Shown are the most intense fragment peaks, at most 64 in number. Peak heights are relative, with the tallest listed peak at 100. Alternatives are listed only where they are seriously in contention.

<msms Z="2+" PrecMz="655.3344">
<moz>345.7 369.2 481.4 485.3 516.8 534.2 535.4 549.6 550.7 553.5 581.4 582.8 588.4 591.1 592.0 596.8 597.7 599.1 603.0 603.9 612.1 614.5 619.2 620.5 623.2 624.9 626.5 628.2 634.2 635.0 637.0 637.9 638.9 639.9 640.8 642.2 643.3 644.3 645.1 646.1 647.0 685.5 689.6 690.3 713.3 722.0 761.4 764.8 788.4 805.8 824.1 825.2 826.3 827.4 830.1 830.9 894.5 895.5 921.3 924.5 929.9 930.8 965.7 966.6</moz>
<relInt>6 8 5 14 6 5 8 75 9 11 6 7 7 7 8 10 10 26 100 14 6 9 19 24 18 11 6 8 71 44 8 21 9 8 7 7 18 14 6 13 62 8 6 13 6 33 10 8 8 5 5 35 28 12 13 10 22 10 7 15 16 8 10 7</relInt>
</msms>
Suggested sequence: RGAPGGEAEVPGGR, fairly high, 90%
Matched intensity: 9%; Residues whose order the peaks leave open: R1-E7, P11-R14
Interpreted peaks: y5 (485.3); y6 (614.5); y7 (685.5); b9 (825.2); b10 (924.5); y4-NH3 (369.2)

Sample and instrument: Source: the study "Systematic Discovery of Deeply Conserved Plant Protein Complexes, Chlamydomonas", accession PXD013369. Sample: Chlamydomonas reinhardtii. The sample: run type: fraction series; strain: UTEX 2337 (cell wall-less); material: whole cells; extract: nuclear extract (CelLytic PN kit); method: size exclusion fractionation (BioSep-SEC-s4000), Orbitrap Fusion; fraction: 14. Enzyme: trypsin. Low-resolution MS/MS; allow 0.5 m/z on fragment masses.